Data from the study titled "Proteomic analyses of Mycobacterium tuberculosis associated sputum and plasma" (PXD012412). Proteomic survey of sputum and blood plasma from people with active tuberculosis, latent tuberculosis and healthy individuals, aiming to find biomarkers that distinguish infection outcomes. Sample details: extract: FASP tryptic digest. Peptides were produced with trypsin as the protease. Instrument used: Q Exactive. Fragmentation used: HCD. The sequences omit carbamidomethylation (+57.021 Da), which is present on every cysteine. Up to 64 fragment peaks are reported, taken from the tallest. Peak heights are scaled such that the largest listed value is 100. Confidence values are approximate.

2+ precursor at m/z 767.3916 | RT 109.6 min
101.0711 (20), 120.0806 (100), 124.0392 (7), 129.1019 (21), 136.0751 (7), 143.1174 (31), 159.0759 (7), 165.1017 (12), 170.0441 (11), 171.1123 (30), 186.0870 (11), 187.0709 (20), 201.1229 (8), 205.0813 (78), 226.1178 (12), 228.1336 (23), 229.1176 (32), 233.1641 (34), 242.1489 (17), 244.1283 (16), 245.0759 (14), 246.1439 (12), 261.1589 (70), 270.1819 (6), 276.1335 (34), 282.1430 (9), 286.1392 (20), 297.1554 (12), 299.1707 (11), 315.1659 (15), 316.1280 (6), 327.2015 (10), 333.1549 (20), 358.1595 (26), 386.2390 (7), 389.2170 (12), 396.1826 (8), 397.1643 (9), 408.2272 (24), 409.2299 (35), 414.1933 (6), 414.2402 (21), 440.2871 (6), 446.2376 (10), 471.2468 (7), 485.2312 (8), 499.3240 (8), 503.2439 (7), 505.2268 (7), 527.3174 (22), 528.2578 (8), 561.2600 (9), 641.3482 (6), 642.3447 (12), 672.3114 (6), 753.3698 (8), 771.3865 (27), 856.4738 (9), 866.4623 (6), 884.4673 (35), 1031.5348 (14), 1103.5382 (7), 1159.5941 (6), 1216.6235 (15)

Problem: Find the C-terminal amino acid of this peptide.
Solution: A = alanine.

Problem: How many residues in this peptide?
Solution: Residue count: 14.

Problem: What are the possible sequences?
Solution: DKAVIDEIFQGLDA
Estimated confidence: 99%

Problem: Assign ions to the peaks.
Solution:
y2: 205.0813
y5: 503.2439
b2: 244.1283
b3: 315.1659
b5: 527.3174
b6: 642.3447
b7: 771.3865
b8: 884.4673
b9: 1031.5348
b10: 1159.5941
b11: 1216.6235
y2-H2O: 187.0709
y5-H2O: 485.2312
b2-H2O: 226.1178
b3-H2O: 297.1554
b7-H2O: 753.3698
b8-H2O: 866.4623
a5: 499.3240
a8: 856.4738
internal GLD: 286.1392
internal QGL: 299.1707
internal FQG: 333.1549
internal IDE: 358.1595
internal IFQ: 389.2170
internal IFQG: 446.2376
internal IDEI: 471.2468
internal DEIF: 505.2268
imm. Q: 101.0711
imm. F: 120.0806

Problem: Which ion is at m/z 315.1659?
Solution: The peak at m/z 315.1659 comes from b3, that is, the first 3 residues (DKA), charge 1+.

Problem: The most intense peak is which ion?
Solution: You are looking at imm. F at m/z 120.0806, which corresponds to the immonium ion of phenylalanine.

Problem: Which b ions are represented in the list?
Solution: b2, b3, b5, b6, b7, b8, b9, b10 and b11.